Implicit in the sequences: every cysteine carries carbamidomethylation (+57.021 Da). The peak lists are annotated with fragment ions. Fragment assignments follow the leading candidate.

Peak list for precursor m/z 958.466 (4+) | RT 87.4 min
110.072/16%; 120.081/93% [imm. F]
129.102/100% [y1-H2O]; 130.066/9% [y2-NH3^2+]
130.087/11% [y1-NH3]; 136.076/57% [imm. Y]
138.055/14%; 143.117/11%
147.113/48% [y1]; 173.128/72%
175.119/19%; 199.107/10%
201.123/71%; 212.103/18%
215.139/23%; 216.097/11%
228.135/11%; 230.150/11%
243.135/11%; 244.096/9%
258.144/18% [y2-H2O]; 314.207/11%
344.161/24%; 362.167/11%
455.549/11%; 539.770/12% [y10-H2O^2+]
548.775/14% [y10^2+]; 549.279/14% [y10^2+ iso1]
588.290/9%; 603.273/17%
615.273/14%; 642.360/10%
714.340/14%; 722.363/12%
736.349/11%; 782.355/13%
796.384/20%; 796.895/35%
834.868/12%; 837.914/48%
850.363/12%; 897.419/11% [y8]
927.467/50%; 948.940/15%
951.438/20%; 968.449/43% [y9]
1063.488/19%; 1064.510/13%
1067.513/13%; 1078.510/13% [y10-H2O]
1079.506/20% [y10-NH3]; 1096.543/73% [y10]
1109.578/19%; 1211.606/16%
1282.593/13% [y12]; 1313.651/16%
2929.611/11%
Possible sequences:
1. KDLNFKGFSGAGEKLFSSRYGKMAN[Deamidated]KANTSGDFEK	45%
2. KDLN[Deamidated]FKGFSGAGEKLFSSRYGKMANKANTSGDFEK	10%
3. something else	45%
Too few site-determining ions to place the modification firmly.
Precursor neutral mass: 3829.835 Da

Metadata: The sample was taken from Homo sapiens. Recorded for this sample: material: liver tissue; method: LC-MS/MS, Q Exactive HF. Digestion of the proteins employed trypsin. Dissociation method: HCD.